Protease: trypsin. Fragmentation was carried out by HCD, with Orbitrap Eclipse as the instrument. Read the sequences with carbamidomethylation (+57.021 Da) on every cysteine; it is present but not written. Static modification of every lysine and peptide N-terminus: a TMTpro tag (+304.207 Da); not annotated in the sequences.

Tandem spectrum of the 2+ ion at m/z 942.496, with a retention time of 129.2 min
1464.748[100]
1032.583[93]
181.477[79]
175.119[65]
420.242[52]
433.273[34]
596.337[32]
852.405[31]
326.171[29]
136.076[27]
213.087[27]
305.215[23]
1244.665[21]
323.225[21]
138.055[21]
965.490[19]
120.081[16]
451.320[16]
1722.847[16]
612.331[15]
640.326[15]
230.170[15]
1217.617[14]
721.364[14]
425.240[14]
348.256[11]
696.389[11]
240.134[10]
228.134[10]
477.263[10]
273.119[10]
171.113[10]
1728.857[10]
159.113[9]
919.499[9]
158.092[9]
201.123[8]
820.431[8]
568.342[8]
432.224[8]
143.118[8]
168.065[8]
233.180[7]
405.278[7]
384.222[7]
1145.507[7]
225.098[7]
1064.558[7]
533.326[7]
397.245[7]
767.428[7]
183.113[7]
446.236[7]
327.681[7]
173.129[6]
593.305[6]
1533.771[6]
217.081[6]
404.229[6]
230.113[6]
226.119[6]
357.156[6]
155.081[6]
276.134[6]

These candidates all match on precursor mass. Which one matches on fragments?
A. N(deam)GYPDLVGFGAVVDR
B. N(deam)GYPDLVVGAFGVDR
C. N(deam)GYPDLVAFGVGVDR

N(deam)GYPDLVVGAFGVDR, labeled B. Matched b and y ions stand at 12 for A, 15 for B and 13 for C.

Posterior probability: 99%
Peak annotations: y1 +R (175.119) | y4 +GVD (446.236) | y5 +F (593.305) | y7 +GA (721.364) | y8 +V (820.431) | y9 +V (919.499) | y10 +L (1032.583) | y12 +PD (1244.665) | y14 +GY (1464.748) | b1 +N(deam) (420.242) | b2 +G (477.263) | b3 +Y (640.326) | b5 +PD (852.405) | b6 +L (965.490) | b7 +V (1064.558) | y1-NH3 (158.092) | y2-NH3 (273.119) | a3 (612.331) | int. PD (213.087) | int. VGA (228.134) | int. GAF (276.134) | int. PDL (326.171) | int. PDLV (425.240) | immonium F (120.081) | immonium Y (136.076) | whole tag (305.215)